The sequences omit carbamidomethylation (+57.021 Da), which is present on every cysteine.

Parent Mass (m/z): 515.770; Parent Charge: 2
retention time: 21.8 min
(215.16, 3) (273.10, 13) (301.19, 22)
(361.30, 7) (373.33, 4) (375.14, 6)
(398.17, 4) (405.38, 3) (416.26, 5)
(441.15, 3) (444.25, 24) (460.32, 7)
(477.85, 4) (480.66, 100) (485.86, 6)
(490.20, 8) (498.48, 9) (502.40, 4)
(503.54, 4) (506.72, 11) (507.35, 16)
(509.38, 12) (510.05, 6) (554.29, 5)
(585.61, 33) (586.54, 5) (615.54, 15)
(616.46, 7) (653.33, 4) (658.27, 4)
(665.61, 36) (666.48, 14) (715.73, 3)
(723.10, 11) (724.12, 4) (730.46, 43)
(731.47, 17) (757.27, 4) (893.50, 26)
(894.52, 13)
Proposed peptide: HYDLEVVR
Confidence: 0.99
Theoretical neutral mass: 1029.5243 Da
Explained intensity: 36%
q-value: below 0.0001
Organism: Eubacterium limosum
Measured neutral mass: 1029.525 Da
Order not fixed by the main ion series: V7-R8
Peak assignments:
mz,ion
373.33,y3
502.40,y4
615.54,y5
730.46,y6
893.50,y7
301.19,b2
416.26,b3
658.27,b5
757.27,b6
398.17,b3-H2O
273.10,a2
506.72,p-H2O 2+
616.46,y5 M+1
731.47,y6 M+1
894.52,y7 M+1

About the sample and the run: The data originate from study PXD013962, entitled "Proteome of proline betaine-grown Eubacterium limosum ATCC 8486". The sample analysed here came from Eubacterium limosum. Experimental condition: strain: ATCC 8486; material: cells; medium: defined medium with 50 mM proline betaine; treatment: growth substrate proline betaine. Peptides were generated by digestion with trypsin. Instrument for these spectra: Orbitrap Fusion. Fragments were measured at unit resolution, so match them within 0.5 m/z.